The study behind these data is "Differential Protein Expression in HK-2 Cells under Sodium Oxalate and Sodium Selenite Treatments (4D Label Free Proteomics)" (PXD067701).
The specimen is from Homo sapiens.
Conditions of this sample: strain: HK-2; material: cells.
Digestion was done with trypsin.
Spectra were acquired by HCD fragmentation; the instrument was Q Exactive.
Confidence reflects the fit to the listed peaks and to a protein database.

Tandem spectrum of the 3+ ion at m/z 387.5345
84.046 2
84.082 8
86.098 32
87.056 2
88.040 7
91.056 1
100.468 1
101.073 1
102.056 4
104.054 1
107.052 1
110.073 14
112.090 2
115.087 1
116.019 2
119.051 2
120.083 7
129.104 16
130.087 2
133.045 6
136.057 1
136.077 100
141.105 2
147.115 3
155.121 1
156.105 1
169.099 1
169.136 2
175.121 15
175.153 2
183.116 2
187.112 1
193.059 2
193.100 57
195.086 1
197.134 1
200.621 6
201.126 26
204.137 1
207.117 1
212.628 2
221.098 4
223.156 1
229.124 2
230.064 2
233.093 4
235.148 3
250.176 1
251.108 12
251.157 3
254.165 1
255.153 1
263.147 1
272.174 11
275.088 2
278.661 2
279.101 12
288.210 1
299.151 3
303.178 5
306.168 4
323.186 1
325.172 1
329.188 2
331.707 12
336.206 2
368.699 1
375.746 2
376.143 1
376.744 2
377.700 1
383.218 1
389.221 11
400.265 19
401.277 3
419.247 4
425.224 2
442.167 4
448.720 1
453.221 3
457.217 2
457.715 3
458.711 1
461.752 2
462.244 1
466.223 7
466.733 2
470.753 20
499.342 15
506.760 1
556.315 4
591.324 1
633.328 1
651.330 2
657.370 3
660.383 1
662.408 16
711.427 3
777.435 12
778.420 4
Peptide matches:
1) GYYDYVKPR [0.99]
Monoisotopic mass: 1159.5662 Da; Bonds covered: 6 of 8; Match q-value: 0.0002; Observed mass: 1159.582 Da; Order taken from the database: G1-Y2, V6-K7
Peak identities: y1 = 175.12, y2 = 272.17, y4 = 499.34, y4^2 = 250.18, y5 = 662.41, y5^2 = 331.71, y6 = 777.44, y6^2 = 389.22, y7^2 = 470.75, b2 = 221.10, y2-18 = 254.17, y7-18^2 = 461.75, y7-17^2 = 462.24, a2 = 193.10, int YD-28 = 251.11, int YD = 279.10, int YYD = 442.17, immonium K-17 = 84.08, immonium D = 88.04, immonium R-17 = 112.09, immonium Y = 136.08